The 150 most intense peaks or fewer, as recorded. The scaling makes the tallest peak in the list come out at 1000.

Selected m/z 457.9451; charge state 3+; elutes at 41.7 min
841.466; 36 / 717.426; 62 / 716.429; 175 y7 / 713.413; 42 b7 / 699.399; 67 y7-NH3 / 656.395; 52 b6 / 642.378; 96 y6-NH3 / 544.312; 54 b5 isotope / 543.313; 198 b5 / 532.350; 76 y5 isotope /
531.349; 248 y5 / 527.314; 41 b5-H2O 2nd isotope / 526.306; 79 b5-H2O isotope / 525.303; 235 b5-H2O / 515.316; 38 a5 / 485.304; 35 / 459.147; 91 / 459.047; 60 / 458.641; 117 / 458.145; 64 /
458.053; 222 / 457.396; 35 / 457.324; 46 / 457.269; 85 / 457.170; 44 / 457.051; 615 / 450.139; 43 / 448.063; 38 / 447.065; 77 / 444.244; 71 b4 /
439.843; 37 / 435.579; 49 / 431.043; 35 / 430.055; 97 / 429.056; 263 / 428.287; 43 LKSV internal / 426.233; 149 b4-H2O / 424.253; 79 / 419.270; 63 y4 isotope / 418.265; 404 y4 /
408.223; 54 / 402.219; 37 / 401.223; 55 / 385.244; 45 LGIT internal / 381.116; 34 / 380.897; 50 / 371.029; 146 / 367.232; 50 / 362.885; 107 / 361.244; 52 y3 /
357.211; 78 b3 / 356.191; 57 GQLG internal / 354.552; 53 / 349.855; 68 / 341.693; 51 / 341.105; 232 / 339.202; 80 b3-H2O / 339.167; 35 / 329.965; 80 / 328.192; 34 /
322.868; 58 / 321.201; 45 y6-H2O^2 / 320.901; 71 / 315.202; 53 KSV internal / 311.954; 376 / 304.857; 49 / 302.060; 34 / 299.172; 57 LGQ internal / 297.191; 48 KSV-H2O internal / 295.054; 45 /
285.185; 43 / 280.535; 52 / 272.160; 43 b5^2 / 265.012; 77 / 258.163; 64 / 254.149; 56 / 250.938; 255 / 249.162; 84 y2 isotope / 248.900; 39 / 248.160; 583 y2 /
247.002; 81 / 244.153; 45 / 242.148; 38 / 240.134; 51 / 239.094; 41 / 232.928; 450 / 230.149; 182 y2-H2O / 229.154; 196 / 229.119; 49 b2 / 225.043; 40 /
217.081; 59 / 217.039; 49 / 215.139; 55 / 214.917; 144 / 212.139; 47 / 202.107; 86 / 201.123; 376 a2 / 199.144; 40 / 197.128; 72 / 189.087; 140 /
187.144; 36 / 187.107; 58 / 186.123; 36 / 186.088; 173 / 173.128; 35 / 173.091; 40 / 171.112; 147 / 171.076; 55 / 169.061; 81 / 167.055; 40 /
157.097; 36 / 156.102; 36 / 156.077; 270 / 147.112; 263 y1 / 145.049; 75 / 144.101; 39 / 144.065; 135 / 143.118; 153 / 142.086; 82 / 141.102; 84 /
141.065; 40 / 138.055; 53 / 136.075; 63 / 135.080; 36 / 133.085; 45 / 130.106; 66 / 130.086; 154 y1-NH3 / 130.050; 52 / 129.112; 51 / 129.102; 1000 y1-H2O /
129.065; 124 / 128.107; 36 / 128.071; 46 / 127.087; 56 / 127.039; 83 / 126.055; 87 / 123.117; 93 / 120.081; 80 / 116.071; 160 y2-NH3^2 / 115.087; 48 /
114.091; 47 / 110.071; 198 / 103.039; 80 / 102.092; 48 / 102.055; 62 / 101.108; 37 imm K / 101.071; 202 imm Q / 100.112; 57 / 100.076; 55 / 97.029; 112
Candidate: DLKSVLGQLGITK
Confidence: 99%
Alternative assignments: -
Modified residues: none
Molecular formula: C61H110N16O19
Organism: Homo sapiens
Neutral mass: 1370.813 Da

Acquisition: The sample under study is from Homo sapiens. Recorded for this sample: material: urine; method: CE-MS/MS, Orbitrap Velos, positive mode, HCD. The peptides under study were measured in the absence of a protease digestion step.